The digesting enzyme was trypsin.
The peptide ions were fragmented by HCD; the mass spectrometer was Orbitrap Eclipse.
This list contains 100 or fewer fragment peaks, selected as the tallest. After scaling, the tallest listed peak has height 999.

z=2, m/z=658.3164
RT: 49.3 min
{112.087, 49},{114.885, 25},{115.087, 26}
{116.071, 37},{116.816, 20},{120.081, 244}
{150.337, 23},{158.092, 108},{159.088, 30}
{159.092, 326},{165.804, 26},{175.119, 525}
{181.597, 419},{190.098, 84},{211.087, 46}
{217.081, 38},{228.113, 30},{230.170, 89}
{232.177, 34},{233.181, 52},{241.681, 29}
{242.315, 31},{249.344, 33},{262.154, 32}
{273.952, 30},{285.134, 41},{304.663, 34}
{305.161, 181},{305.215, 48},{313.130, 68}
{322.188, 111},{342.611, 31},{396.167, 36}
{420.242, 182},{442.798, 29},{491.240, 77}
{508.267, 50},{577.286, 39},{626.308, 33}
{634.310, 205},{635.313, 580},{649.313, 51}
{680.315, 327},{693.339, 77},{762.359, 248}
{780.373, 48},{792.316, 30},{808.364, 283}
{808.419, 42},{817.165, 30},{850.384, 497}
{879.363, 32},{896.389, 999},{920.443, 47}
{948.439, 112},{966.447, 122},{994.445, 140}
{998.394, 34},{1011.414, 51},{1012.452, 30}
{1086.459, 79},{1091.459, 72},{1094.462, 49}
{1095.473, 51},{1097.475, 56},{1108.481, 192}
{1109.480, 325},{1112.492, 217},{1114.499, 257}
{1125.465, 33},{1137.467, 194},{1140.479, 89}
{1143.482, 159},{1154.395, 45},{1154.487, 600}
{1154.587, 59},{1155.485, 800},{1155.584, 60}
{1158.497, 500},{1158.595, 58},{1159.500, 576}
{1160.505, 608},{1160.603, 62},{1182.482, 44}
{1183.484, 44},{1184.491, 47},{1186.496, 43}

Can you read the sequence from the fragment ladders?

The precursor has m/z 658.3164 and charge 2+, which gives a neutral mass of 1314.618 Da.

y ions in order from the C-terminus, measured from water plus a proton (19.018):
y1 175.119: +156.101 = R
y2 322.188: +147.069 = F
y3 508.267: +186.079 = W
y5 680.315: +172.048 = a gap that may be D + G (this step gives no order)
y7 896.389: +216.074 = a gap that may be D + T, or E + S (this step gives no order)
From the last y ion up to MH+: 419.24 = D with the terminal +304.21

From the N-terminus, the b series, with one proton (1.007) as its origin:
b1 420.242: +419.235 = D with the terminal +304.21
b? 693.339: +273.097 = a gap that may be C(+57.02) + L/I, or S + W (this step gives no order)
b? 808.364: +115.025 = a mass that would fit D
b? 994.445: +186.081 = W
Final b -> MH+ less water: 303.17 = a gap that may be F + R (this step gives no order)

Between the cleavages of b 693.339 and y 680.315, by the precursor mass: 57.02 = G

Putting the steps together: [TMTpro]-D{216.074}G{115.025}WFR. This is not a full sequence.

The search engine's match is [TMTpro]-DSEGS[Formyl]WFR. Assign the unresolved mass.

SE weighs 216.075, for the gap of 216.074.
S[Formyl] weighs 115.027, for the gap of 115.025.
Its calculated mass is 1314.617 Da, and the precursor gives 1314.618.

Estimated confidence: 0.90
Interpreted peaks:
ion	m/z
y_7	896.389
y_1	175.119
y_5	680.315
immonium W	159.092
b_5	808.364
immonium F	120.081
b_1	420.242
y_2-NH3	305.161
b_6	994.445
a_6	966.447
y_2	322.188
y_1-NH3	158.092
b_4	693.339
y_3-NH3	491.240
prec-H2O++	649.313
y_3	508.267
immonium R-NH3	112.087
intact tag	305.215
a_5	780.373
y_7-NH3	879.363